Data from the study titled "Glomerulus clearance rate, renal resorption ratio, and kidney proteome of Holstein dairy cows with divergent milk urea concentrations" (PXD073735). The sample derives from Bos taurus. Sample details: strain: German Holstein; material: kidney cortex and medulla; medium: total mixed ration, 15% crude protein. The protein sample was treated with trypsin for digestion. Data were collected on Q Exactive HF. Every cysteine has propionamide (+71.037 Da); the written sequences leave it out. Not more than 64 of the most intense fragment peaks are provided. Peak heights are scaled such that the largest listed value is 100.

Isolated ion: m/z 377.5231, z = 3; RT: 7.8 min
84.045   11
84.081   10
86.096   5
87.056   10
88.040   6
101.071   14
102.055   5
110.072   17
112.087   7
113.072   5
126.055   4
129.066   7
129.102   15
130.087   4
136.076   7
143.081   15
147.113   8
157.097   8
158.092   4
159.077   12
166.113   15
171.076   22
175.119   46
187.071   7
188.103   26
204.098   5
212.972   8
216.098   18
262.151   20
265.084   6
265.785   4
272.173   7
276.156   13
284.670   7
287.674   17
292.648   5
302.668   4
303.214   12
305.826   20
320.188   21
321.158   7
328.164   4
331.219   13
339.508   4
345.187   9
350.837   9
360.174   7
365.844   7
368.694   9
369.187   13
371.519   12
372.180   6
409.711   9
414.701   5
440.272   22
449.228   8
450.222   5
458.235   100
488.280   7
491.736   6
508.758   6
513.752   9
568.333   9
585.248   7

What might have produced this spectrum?
1. NTPEDKDRR (firm)

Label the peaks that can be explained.
ion	m/z
y7++	458.235
y1+	175.119
a2+	188.103
y7+++	305.826
b2+	216.098
y4++	287.674
y2++	166.113
y2+	331.219
parent-H2O+++	371.519
E-H2O immonium	84.045
a1+	87.056
K-NH3 immonium	84.081
y5++	345.187
y6++	409.711
y7-H2O++	449.228
internal PEDKD	585.248
R-NH3 immonium	112.087
y8++	508.758
D immonium	88.040
E immonium	102.055
y8+++	339.508
y1-NH3+	158.092